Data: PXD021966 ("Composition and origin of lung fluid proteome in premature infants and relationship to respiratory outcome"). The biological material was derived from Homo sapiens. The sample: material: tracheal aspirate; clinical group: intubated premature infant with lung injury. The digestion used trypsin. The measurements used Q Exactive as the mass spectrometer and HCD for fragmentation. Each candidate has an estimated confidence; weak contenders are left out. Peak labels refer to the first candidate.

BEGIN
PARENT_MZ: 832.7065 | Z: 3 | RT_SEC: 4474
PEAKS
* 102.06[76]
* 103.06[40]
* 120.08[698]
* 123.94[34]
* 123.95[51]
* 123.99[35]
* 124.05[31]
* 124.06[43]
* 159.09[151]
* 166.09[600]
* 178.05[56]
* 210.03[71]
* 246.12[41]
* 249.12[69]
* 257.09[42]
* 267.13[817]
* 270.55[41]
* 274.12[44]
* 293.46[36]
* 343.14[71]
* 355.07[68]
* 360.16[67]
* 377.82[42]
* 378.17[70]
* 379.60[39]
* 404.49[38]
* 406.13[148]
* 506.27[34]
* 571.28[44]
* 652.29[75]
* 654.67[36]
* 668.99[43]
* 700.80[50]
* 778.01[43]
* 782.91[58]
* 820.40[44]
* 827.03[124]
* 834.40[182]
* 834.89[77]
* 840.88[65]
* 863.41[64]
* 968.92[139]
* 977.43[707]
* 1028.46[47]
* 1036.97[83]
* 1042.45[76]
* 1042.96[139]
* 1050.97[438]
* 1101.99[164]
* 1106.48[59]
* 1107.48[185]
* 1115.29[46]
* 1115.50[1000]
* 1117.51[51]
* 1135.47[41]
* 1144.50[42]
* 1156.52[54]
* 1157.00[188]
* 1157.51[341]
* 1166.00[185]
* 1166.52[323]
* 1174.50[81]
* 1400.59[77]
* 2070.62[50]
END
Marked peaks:
mz,ion
166.09,y1
267.13,y2
274.12,b2
1174.50,b9
1400.59,b11
700.80,b11^2
834.40,b14^2
977.43,b18^2
1050.97,b19^2
1115.50,b20^2
1166.00,b21^2
249.12,y2-H2O
378.17,y3-H2O
343.14,b3-H2O
1156.52,b9-H2O
1157.51,b9-NH3
968.92,b18-NH3^2
1042.45,b19-NH3^2
1106.48,b20-H2O^2
1157.00,b21-H2O^2
246.12,a2
827.03,parent-NH3^3
102.06,immonium E
120.08,immonium F
159.09,immonium W
1042.96,b19-NH3^2 13C
Plausible peptides:
1. WSSWYNGHRPEPGLGGGDFETF	0.90
PTMs: none; Formula: C115H150N30O34; Mass error: +1.8 ppm; Share of listed intensity explained: 72%; Bond coverage: 8 of 21; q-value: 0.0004; Protein match: Mucin-5B (MUC5B, Q9HC84); Position in protein: 1340-1361; Species: Homo sapiens; Precursor neutral mass: 2495.098 Da; Termini: one end was not made by the enzyme; Order taken from the database: W1-S2, S3-R9, P10-E11, P12-L14, G15-D18